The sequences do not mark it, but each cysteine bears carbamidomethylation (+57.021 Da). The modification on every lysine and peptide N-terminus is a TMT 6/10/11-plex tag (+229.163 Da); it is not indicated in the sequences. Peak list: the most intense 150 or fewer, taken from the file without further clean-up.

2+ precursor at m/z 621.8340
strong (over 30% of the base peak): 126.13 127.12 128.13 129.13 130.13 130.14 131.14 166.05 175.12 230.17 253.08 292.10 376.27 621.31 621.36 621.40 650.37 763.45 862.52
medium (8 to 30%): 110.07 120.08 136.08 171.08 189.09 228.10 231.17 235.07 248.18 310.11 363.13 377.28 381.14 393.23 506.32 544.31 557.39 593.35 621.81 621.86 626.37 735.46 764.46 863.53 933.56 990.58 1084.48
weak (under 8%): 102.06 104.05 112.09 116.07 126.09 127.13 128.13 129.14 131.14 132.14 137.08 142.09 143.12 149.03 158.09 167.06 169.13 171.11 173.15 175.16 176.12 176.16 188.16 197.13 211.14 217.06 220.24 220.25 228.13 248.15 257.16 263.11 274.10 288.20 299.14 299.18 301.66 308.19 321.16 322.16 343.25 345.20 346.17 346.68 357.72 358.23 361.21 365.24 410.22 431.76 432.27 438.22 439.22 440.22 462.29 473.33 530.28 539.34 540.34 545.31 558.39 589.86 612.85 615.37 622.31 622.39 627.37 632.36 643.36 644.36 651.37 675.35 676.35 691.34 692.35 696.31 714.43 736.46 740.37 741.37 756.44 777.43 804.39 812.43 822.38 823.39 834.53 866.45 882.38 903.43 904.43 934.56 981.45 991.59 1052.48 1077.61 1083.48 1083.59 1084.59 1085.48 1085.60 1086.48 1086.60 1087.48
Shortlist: {"YLSGIVAGSM(+15.99)": "99%"}
Molecular formula: C52[13C]4H92N11[15N]O17S
Backbone bonds with an ion: 9 of 9
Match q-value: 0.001
Source protein: BMP family ABC transporter substrate-binding protein (DQK91_01575, A0A6P1ZQ49)
Taxon: Oceanidesulfovibrio marinus
Precursor neutral mass: 1241.653 Da
Order not fixed by the main ion series: none
Ion assignments:
y1 166.05
b5 763.45
tag reporter 130.14
tag ion 230.17
tag reporter 131.14
tag reporter 127.12
b4 650.37
y2 253.08
tag reporter 126.13
tag reporter 128.13
b6 862.52
y3-H2O 292.10
tag reporter 129.13
tag reporter 130.13
imm. Y 136.08
y2-H2O 235.07
a5 735.46
y3 310.11
b7 933.56
y4-H2O 363.13
b5 iso1 764.46
y4 381.14
b1 393.23
b6 iso1 863.53
y2-CH4SO 189.09
b2 506.32
tag ion iso1 231.17
b3 593.35
b8 990.58
tag reporter 128.13
b4 iso1 651.37
imm. M 104.05
tag reporter 127.13
a1 365.24
tag reporter 129.14
int GI 171.11
b7 iso1 934.56
y1-CH4SO 102.06
a5 iso1 736.46
int GI-CO 143.12
tag reporter iso1 132.14
a6 834.53
imm. Y iso1 137.08
b8 iso1 991.59
b9 1077.61
tag reporter 131.14
b4-H2O 632.36
int VAG 228.13
y1 iso1 167.06

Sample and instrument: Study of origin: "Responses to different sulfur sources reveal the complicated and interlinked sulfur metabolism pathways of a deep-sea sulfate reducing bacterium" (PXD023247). Origin (species): Oceanidesulfovibrio marinus. Sample conditions: run type: fraction series; strain: CS1; material: cells. Digested with trypsin. Spectra were acquired by HCD fragmentation; the instrument was Q Exactive Plus.